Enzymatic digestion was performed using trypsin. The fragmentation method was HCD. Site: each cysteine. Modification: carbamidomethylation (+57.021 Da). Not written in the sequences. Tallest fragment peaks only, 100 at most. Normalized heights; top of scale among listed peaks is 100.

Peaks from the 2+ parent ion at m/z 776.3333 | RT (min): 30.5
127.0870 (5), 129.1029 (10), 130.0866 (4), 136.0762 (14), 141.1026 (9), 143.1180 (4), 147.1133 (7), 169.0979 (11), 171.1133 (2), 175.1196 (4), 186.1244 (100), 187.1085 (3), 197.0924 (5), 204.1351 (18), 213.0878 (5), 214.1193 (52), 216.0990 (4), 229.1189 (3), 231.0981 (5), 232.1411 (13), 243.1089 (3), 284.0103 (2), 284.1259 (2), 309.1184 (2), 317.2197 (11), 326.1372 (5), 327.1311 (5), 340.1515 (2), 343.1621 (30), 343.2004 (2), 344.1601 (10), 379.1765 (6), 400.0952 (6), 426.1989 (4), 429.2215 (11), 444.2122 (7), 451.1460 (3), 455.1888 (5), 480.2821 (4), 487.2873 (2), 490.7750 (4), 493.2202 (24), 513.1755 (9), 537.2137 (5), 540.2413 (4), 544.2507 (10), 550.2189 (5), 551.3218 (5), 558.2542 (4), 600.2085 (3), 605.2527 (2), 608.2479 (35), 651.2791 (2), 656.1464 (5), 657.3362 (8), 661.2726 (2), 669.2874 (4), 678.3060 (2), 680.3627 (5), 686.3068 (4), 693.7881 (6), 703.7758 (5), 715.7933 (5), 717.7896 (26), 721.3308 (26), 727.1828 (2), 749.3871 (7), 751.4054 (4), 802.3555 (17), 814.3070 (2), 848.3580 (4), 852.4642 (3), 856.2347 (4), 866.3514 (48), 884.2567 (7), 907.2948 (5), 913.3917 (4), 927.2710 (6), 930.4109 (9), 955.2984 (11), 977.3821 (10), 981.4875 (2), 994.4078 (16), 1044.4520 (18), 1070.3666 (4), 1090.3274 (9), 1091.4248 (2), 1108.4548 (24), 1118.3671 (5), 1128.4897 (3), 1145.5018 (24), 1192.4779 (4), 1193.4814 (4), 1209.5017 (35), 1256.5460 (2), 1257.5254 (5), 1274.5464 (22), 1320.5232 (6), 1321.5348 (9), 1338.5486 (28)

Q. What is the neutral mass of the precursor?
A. 1550.652 Da; that is (m/z − 1.00728) times 2.

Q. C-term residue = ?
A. Arginine, written R.

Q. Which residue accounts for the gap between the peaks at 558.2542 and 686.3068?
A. Gap of 128.0526 observed, consistent with residue mass 128.0586 for glutamine (Q).

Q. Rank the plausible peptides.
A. NVETNQCLDN[Deamidated]MGR
Probability correct: 99%
Alternative assignments: none

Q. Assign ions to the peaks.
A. 175.1196 is y1, 232.1411 is y2, 866.3514 is y7, 994.4078 is y8, 1108.4548 is y9, 1209.5017 is y10, 605.2527 is y10++, 1338.5486 is y11, 214.1193 is b2, 343.1621 is b3, 444.2122 is b4, 558.2542 is b5, 686.3068 is b6, 1320.5232 is b11, 977.3821 is y8-NH3, 1091.4248 is y9-NH3, 1192.4779 is y10-NH3, 197.0924 is b2-NH3, 326.1372 is b3-NH3, 426.1989 is b4-H2O, 540.2413 is b5-H2O, 669.2874 is b6-NH3, 186.1244 is a2, 213.0878 is int ET-H2O, 216.0990 is int TN, 229.1189 is int VE, 231.0981 is int ET, 243.1089 is int NQ, 344.1601 is int TNQ, 1193.4814 is y10-NH3 isotope, 1321.5348 is b11 isotope

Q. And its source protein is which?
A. Polypeptide N-acetylgalactosaminyltransferase 13 (GALNT13, Q8IUC8), residues 435 to 447.

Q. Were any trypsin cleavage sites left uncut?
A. It has none.

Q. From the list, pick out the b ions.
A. b2, b3, b4, b5, b6 and b11.

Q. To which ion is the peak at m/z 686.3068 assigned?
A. Ion: b6. m/z: 686.3068. Corresponds to the first 6 residues (NVETNQ), charge 1+.